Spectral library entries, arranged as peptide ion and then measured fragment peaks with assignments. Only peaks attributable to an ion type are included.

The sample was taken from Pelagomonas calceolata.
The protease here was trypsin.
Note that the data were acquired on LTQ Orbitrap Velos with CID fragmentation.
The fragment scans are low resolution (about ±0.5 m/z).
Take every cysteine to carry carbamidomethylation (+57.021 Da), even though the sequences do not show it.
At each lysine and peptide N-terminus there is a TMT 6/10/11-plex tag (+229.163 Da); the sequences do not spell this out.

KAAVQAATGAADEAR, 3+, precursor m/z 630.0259
246.05 17 y2
329.86 13 b2++
365.24 51 b3++
375.17 24 y3
414.77 31 b4++
478.79 100 b5++
514.30 81 b6++
550.10 80 b7++
561.18 11 y5
600.55 29 b8++
664.62 17 b10++
689.30 34 y7
690.22 16 y7 M+1
700.01 10 b11++
729.48 16 b3
757.72 57 b12++
790.38 27 y8
791.37 10 y8 M+1
822.22 37 b13++
828.58 11 b4
861.47 19 y9
862.34 10 y9 M+1
932.42 19 y10
P(correct): 99%

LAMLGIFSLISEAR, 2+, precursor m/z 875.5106
315.15 15 a1
343.11 44 b1
414.17 65 b2
415.14 20 b2 M+1
517.29 10 a3
545.27 92 b3
546.20 22 b3 M+1
575.33 11 y5
630.37 13 a4
658.39 42 b4
659.37 20 b4 M+1
688.35 11 y6
715.47 53 b5
716.45 25 b5 M+1
775.40 21 y7
776.50 11 y7 M+1
828.54 53 b6
922.46 54 y8
923.55 19 y8 M+1
975.64 17 b7
1035.64 17 y9
1036.74 10 y9 M+1
1044.64 14 b8-H2O
1045.63 10 b8-H2O M+1
1062.69 12 b8
1092.61 100 y10
1093.66 52 y10 M+1
1157.65 17 b9-H2O
1205.70 49 y11
1206.67 24 y11 M+1
1336.72 37 y12
1337.76 25 y12 M+1
1407.82 53 y13
1408.81 42 y13 M+1
P(correct): 99%